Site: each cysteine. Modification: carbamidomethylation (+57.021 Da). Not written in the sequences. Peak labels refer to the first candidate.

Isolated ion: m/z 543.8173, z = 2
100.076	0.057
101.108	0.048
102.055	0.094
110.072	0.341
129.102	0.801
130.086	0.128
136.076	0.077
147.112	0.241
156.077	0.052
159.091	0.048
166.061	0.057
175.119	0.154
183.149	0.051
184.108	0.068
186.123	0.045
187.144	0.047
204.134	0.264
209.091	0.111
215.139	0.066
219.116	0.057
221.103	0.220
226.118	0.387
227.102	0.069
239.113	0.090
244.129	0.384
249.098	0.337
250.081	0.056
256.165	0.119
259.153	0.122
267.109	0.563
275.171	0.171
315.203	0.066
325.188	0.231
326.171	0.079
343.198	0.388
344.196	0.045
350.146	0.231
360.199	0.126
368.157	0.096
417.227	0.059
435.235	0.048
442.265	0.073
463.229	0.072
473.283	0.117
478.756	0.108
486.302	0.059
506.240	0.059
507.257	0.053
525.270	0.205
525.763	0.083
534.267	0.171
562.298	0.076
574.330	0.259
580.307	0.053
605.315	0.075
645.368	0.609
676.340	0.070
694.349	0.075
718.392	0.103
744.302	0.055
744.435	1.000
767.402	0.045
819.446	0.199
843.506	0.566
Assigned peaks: imm(K) = 101.11 | y_1 = 175.12 | internal TI-CO = 187.14 | internal TI = 215.14 | b_2-H2O = 226.12 | b_2-NH3 = 227.10 | b_2 = 244.13 | a_3 = 315.20 | b_3-H2O = 325.19 | b_3-NH3 = 326.17 | b_3 = 343.20 | y_4 = 360.20 | b_4 = 442.27 | y_5 = 473.28 | y_10^2+ = 486.30 | y_6 = 574.33 | y_7 = 645.37 | y_8 = 744.44 | y_9 = 843.51
Possible identities:
1. DKVVATIGAGR: confident, 99%
Modifications: none; Molecular formula: C46H83N15O15; Theoretical neutral mass: 1085.6193 Da; Precursor error: +0.7 ppm; Intensity explained: 43%; Bonds covered: 8 of 10

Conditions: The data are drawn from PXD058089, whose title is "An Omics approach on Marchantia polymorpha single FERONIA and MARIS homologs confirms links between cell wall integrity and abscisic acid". Sample from Marchantia polymorpha. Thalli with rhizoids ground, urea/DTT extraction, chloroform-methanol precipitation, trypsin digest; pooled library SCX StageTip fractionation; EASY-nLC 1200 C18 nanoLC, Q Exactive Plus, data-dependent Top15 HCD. Sample details: run type: fraction series; material: thallus with rhizoids; pooled conditions: Tak-1, Tak-2, Mpfer-1, Mpmri-1; extract: strong cation exchange fractionation; fraction: SCX fraction 8. The protease here was trypsin. Data were collected with HCD fragmentation on Q Exactive Plus.